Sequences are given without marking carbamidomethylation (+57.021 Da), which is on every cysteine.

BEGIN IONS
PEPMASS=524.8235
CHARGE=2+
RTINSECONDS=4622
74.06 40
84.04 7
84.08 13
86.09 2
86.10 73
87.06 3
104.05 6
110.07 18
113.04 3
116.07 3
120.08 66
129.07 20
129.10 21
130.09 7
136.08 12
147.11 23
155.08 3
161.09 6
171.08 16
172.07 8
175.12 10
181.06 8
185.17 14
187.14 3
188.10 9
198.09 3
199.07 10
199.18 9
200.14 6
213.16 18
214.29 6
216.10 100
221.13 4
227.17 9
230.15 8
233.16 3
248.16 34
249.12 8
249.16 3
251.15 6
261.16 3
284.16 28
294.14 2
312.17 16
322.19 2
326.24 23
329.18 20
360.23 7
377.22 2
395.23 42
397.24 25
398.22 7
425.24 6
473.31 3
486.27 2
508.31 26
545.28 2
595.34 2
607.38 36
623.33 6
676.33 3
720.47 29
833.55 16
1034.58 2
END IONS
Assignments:
74.06: a1
84.08: Imm-K-NH3
86.10: Imm-L/I
87.06: Imm-N
120.08: Imm-F
129.10: y1-H2O
130.09: y1-NH3
147.11: y1
185.17: int. LV-CO
188.10: a2
198.09: b2-H2O
199.07: b2-NH3
199.18: int. LL-CO
213.16: int. LV
216.10: b2
221.13: int. FT-CO
227.17: int. LL
230.15: y2-H2O
233.16: int. IF-CO
248.16: y2
249.12: int. FT
261.16: int. IF
326.24: int. LLV
329.18: b3
360.23: int. VIF
377.22: y3-H2O
395.23: y3
425.24: b4-NH3
473.31: int. LVIF
508.31: y4
607.38: y5
720.47: y6
833.55: y7
Leading candidate: TNLLVIFTK - very high
Modified residues: none | Calculated monoisotopic mass: 1047.6328 Da | Error: -0.4 ppm | Backbone bonds with an ion: 7 of 8 | Order not fixed by the main ion series: T1-N2

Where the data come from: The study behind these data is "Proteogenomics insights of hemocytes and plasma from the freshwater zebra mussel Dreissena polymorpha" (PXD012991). Origin (species): Dreissena polymorpha. Digest: trypsin. These spectra were measured on Q Exactive.